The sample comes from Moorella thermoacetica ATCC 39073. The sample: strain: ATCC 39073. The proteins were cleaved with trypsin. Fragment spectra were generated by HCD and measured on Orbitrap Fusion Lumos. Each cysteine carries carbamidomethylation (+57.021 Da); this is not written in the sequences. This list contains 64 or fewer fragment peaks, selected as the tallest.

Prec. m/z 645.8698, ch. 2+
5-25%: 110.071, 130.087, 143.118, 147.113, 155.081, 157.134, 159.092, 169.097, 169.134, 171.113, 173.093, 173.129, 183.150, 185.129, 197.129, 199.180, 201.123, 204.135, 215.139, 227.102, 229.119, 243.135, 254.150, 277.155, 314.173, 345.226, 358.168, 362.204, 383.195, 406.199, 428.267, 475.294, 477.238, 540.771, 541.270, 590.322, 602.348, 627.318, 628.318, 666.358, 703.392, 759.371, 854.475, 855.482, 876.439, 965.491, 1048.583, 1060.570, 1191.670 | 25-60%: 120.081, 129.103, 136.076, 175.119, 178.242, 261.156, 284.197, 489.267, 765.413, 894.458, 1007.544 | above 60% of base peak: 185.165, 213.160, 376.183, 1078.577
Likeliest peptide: VLALEYLLDGGK
Confidence: 99%
Mods: none
Molecular formula: C60H99N13O18
Calculated mass: 1289.7231 Da
Mass error: +1.5 ppm
Intensity explained: 70%
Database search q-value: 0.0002
Observed mass: 1289.725 Da
Peptide ends: one end was not made by the enzyme
Residues the ladder does not order: none
Fragment annotation: 147.113 = y1, 204.135 = y2, 261.156 = y3, 376.183 = y4, 489.267 = y5, 602.348 = y6, 765.413 = y7, 894.458 = y8, 1007.544 = y9, 1078.577 = y10, 1191.670 = y11, 213.160 = b2, 284.197 = b3, 129.103 = y1-H2O, 130.087 = y1-NH3, 358.168 = y4-H2O, 876.439 = y8-H2O, 1060.570 = y10-H2O, 185.165 = a2, 157.134 = int(LA-CO), 185.129 = int(LA), 201.123 = int(LD-CO), 215.139 = int(LE-CO), 229.119 = int(LD), 243.135 = int(LE), 277.155 = int(YL), 314.173 = int(ALE), 406.199 = int(LEY), 477.238 = int(ALEY), 136.076 = imm Y